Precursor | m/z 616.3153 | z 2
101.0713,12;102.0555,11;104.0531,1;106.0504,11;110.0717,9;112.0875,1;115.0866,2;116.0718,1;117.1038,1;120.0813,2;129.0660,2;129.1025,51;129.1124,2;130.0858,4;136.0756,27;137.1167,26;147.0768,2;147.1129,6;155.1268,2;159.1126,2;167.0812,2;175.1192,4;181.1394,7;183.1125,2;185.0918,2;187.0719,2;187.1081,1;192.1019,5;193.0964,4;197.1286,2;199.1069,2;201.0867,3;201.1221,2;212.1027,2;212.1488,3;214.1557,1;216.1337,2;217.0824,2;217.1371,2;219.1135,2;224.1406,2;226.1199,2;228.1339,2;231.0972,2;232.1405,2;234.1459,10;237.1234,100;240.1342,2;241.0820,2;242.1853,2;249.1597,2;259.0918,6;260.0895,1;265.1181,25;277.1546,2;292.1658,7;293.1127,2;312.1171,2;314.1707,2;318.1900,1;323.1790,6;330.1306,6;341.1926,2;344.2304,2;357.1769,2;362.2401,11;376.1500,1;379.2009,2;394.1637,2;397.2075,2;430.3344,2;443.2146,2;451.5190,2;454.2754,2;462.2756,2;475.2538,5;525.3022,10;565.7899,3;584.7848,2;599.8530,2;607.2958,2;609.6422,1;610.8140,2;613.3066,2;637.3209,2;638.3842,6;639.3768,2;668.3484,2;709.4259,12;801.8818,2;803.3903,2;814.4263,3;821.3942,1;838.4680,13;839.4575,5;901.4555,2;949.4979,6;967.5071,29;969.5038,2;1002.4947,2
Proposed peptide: TYEEALYKSK (confidence 99%)
Calculated monoisotopic mass: 1230.6132 Da
Error: +2.3 ppm
Intensity explained: 66%
Bond coverage: 9 of 9
Protein: Anterior gradient protein 2 homolog (AGR2, O95994)
Residues: 57-66
Ions assigned: 102.0555 (imm. E) | 129.1025 (y1-18) | 130.0858 (y1-17) | 136.0756 (imm. Y) | 147.1129 (y1) | 201.0867 (EA internal) | 216.1337 (y2-18) | 231.0972 (EE-28 internal) | 234.1459 (y2) | 237.1234 (a2) | 241.0820 (EE-18 internal) | 249.1597 (LY-28 internal) | 259.0918 (EE internal) | 265.1181 (b2) | 277.1546 (LY internal) | 292.1658 (YK internal) | 293.1127 (YE internal) | 312.1171 (EEA-18 internal) | 314.1707 (EAL internal) | 330.1306 (EEA internal) | 344.2304 (y3-18) | 362.2401 (y3) | 376.1500 (b3-18) | 379.2009 (YKS internal) | 394.1637 (b3) | 443.2146 (EEAL internal) | 475.2538 (y8-18^2+) | 525.3022 (y4) | 565.7899 (y9^2+) | 638.3842 (y5) | 709.4259 (y6) | 838.4680 (y7) | 949.4979 (y8-18) | 967.5071 (y8)

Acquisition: Sample from Homo sapiens. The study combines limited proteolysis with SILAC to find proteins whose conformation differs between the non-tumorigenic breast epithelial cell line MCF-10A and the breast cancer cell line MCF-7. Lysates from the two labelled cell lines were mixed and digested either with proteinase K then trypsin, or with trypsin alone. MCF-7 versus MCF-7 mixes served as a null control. The sample: strain: MCF-7; material: cell lysate; method: SILAC, Q Exactive; silac pair: MCF-7 vs MCF-7 control. The method of fragmentation was HCD.